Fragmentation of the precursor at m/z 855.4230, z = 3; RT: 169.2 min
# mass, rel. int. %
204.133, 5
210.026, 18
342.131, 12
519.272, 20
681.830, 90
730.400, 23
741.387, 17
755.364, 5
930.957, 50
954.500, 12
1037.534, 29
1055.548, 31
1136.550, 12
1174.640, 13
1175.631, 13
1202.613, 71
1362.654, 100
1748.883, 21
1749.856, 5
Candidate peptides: {"AGEERVVNVTFPEDYQNLDLAGK": "90%"}
Theoretical neutral mass: 2563.2554 Da
Share of listed intensity explained: 78%
Bond coverage: 7 of 22
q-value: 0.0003
Species: Pseudomonas putida
Observed mass: 2563.247 Da
Order not shown by the fragments: A1-V7, N8-V9, P12-E13, D14-Q16, N17-A21, G22-K23
Peak assignments: 204.133: y2, 342.131: PED internal, 519.272: b10-H2O^2+, 681.830: y12^2+, 730.400: y7, 741.387: b7, 755.364: y13^2+, 954.500: b9, 1037.534: b10-H2O, 1055.548: b10, 1136.550: y10, 1202.613: b11, 1362.654: y12

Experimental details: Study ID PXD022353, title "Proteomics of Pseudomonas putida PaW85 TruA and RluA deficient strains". Sample from Pseudomonas putida KT2440. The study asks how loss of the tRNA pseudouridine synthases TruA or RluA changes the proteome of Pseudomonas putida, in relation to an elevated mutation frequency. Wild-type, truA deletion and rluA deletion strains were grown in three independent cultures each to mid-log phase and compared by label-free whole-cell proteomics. Sample conditions: strain: PaW85 (KT2440 isogenic); material: whole cells; genotype: rluA deletion; medium: M9 glucose + casamino acids; time: mid-log phase. The protein sample was treated with trypsin for digestion. Data acquired on LTQ Orbitrap XL.